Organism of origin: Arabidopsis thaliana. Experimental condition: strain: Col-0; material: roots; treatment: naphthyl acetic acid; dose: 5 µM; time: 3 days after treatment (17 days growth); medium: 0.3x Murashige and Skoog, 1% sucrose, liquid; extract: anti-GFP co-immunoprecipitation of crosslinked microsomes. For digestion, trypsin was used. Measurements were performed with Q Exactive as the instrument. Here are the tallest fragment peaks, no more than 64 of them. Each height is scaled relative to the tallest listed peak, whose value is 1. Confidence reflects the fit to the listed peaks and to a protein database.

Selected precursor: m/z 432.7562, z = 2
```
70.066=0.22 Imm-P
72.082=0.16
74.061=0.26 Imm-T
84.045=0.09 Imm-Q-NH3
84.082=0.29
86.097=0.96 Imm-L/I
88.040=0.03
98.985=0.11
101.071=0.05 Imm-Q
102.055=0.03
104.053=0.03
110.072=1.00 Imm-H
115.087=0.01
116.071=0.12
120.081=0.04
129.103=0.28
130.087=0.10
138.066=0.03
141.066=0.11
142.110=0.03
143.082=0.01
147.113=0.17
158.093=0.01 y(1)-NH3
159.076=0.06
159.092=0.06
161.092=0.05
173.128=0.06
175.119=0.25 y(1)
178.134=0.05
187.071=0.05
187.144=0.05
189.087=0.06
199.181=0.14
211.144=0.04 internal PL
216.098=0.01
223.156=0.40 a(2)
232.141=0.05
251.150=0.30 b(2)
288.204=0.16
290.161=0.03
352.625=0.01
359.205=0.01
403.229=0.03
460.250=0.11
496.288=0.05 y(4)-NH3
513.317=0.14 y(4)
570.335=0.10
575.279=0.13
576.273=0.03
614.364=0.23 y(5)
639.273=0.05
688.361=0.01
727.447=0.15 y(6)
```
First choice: HLTPLQR, 45%; or HLTPIQR, 45%
Mass alone cannot separate the I and L versions.
Neutral mass: 863.498 Da